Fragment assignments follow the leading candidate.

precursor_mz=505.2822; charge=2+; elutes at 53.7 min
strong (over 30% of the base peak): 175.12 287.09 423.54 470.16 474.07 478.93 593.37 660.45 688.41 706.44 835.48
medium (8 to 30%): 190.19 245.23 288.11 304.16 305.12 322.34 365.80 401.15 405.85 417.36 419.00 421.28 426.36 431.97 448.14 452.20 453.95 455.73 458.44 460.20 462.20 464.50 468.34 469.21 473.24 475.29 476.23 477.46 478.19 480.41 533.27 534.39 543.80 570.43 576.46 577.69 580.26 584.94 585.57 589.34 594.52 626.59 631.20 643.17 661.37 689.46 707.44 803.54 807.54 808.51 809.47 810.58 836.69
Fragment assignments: [(175.12, "y1"), (287.09, "b2-NH3"), (304.16, "b2"), (322.34, "y2"), (417.36, "b3"), (421.28, "y3"), (431.97, "y6++"), (589.34, "b4"), (593.37, "y4"), (594.52, "y4 M+1"), (688.41, "b5"), (689.46, "b5 M+1"), (706.44, "y5"), (707.44, "y5 M+1"), (835.48, "b6")]
Top candidate: FRID[+57.0215]VFR 90%
Molecular formula: C47H72N14O11; Calculated monoisotopic mass: 1008.5505 Da; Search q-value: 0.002; From protein: Zona pellucida sperm-binding protein 3 (ZP3, P79762); Position in protein: 276-282; Taxon: Gallus gallus; Residues the ladder does not order: none

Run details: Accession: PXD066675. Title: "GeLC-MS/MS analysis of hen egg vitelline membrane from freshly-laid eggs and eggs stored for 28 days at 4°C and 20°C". The sample derives from Gallus gallus. The sample: strain: Lohmann Tradition laying hens; material: egg vitelline membrane; time: 28 days storage; treatment: storage at 20 °C. Digestion of the proteins employed trypsin. Measurements were performed with LTQ Orbitrap Velos as the instrument. MS2 resolution: low (0.5 m/z tolerance).